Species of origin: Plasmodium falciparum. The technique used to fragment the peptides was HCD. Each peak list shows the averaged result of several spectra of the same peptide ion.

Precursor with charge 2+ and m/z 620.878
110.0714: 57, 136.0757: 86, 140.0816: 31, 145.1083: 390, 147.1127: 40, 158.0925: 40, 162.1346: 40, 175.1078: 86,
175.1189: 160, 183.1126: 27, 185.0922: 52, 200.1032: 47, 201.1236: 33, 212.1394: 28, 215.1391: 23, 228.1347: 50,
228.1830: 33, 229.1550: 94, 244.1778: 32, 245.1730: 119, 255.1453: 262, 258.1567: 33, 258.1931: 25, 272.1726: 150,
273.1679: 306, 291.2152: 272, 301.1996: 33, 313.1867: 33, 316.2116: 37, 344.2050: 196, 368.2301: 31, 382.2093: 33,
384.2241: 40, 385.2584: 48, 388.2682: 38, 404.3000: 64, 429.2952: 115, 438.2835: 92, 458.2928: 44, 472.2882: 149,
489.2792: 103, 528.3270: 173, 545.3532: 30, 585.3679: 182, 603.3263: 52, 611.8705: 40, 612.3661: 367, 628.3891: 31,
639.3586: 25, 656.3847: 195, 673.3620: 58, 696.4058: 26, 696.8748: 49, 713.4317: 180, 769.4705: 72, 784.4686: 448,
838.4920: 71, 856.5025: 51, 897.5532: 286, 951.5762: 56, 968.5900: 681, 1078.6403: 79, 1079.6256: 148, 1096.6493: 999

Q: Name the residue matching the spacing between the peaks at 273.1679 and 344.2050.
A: Here the gap is 71.0371, a match for alanine (A) with its residue mass of 71.0371.

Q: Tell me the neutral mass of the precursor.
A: The value is 1239.741 Da, the product of (m/z − 1.00728) and 2.

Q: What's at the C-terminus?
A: Arginine, i.e. R.

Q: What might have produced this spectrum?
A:
#1 [iTRAQ4plex]-QALAQISLPR: 0.99

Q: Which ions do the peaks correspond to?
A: 145.1083 is tag ion; 158.0925 is y_1-NH3; 175.1189 is y_1; 183.1126 is int. IS-H2O; 200.1032 is int. AQ; 201.1236 is int. IS; 245.1730 is a_1; 255.1453 is y_2-NH3; 272.1726 is y_2; 273.1679 is b_1; 313.1867 is int. LAQ; 316.2116 is a_2; 344.2050 is b_2; 368.2301 is y_3-NH3; 384.2241 is y_7-NH3++; 385.2584 is y_3; 429.2952 is a_3; 472.2882 is y_4; 528.3270 is b_4; 585.3679 is y_5; 611.8705 is parent-H2O++; 612.3661 is parent-NH3++; 628.3891 is a_5; 639.3586 is b_5-NH3; 656.3847 is b_5; 696.4058 is y_6-NH3; 713.4317 is y_6; 769.4705 is b_6; 784.4686 is y_7; 838.4920 is b_7-H2O; 856.5025 is b_7; 897.5532 is y_8; 951.5762 is b_8-H2O; 968.5900 is y_9

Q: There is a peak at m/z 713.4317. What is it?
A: The m/z 713.4317 peak is y_6, meaning the last 6 residues (QISLPR), charge 1+.

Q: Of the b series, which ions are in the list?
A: b1, b2, b4, b5, b6 and b7.